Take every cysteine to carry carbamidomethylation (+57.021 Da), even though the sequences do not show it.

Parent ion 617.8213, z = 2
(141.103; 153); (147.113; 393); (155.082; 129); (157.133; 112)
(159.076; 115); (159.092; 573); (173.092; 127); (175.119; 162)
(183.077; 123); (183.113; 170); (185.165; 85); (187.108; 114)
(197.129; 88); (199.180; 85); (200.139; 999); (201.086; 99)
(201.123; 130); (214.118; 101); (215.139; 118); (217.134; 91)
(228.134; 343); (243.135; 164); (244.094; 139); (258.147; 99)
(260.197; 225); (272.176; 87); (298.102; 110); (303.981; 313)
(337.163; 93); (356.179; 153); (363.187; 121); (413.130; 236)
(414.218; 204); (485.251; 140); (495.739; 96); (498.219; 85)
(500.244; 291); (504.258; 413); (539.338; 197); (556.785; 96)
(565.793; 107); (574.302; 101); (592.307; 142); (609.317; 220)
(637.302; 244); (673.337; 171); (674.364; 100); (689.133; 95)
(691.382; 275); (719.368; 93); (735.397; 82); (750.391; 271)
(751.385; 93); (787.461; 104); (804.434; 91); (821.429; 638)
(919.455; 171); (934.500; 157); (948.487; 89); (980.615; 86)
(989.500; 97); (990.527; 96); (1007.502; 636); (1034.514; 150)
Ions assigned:
ion	m/z
y1	147.113
imm W	159.092
a2	200.139
b2	228.134
y2-H2O	258.147
y3	363.187
b3	414.218
b4	485.251
y8-NH3^2+	495.739
y4	500.244
y8^2+	504.258
parent-NH3^2+	609.317
y5	637.302
b6	735.397
y6	750.391
y7	821.429
y8-H2O	989.500
y8	1007.502
Call: NLWALHHSEK 0.99
Modifications: none | Calculated monoisotopic mass: 1233.6255 Da | Precursor error: +2.1 ppm | Share of listed intensity explained: 49% | Peptide ends: one end was not made by the enzyme | Order not shown by the fragments: N1-L2, S8-E9

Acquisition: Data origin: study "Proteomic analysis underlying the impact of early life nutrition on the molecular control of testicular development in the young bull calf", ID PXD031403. The origin of the sample is Bos taurus. Conditions of this sample: material: testes parenchyma. Digestion: trypsin. Recorded with HCD fragmentation (instrument: Q Exactive).